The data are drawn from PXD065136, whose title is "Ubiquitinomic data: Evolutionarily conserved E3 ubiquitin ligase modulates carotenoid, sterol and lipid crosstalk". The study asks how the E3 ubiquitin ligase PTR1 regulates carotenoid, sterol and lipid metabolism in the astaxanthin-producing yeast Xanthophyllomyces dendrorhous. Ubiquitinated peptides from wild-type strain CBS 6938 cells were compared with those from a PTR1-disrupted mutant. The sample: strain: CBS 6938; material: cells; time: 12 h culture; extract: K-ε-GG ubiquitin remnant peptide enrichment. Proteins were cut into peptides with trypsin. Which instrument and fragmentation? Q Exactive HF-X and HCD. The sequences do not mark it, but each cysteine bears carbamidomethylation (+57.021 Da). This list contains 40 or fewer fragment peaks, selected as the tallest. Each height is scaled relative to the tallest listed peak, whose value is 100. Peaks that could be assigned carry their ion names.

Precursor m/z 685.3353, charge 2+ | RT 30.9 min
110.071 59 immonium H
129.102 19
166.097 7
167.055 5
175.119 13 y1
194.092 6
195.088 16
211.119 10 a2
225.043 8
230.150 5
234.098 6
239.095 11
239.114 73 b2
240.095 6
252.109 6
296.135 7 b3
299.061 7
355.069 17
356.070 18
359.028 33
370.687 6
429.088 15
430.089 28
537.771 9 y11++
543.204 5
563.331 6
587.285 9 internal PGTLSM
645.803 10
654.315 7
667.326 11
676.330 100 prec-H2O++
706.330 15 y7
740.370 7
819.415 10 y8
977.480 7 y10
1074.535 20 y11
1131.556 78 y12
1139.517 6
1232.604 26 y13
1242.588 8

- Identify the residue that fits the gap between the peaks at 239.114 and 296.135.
  Taking the difference yields 57.021, in agreement with glycine (G), residue mass 57.021.

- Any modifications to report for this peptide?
  No, there is none to report.

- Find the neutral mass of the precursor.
  Applying (m/z − 1.00728) × 2 yields 1368.656 Da.

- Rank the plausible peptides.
  HTGPGTLSMANAGR
Est. probability: 0.99

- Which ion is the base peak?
  Ion prec-H2O++ is the peak at m/z 676.330: the whole peptide after loss of water.

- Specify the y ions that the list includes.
  y1, y7, y8, y10, y11, y12 and y13.